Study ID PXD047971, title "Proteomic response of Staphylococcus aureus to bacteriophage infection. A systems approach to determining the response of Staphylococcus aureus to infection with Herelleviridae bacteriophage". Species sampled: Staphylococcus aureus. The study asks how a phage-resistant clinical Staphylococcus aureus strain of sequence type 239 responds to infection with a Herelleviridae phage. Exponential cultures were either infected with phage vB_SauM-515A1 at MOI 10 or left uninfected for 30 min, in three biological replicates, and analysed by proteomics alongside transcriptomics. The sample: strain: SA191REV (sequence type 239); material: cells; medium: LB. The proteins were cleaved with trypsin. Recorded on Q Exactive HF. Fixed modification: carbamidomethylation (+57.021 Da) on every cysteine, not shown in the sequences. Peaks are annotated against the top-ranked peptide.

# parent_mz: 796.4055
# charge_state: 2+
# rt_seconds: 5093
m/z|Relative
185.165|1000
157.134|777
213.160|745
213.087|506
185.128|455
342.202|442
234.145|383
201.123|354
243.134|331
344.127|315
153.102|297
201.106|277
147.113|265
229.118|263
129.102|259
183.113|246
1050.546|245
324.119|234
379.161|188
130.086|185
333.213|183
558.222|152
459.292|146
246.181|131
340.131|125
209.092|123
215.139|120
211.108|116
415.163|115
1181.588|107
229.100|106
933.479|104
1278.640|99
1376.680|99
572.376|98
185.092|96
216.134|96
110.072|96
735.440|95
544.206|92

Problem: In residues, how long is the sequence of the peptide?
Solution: It has 14 residues.

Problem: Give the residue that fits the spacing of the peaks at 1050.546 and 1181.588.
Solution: The two peaks differ by 131.042; this matches methionine (M), residue mass 131.040.

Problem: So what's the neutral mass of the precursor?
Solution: With 1.00728 as the proton mass, (m/z − 1.00728) × 2 = 1590.796 Da.

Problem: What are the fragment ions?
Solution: 147.113 y(1); 246.181 y(2); 459.292 y(4); 572.376 y(5); 735.440 y(6); 1050.546 y(9); 1181.588 y(10); 1278.640 y(11); 185.128 b(2); 129.102 y(1)-H2O; 130.086 y(1)-NH3; 157.134 a(2); 415.163 internal-EPMG; 544.206 internal-PMGEE

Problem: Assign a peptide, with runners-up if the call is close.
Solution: ALEPMGEEYLNVVK (99%)

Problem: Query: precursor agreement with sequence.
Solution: Expected m/z 796.4054; deviation +0.1 ppm.

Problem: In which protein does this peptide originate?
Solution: Oligoendopeptidase F (CV021_11650, A0A7Z1N1S1), residues 166 to 179; the same sequence is also encoded elsewhere (other genes: 3).

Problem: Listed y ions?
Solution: y1, y2, y4, y5, y6, y9, y10 and y11.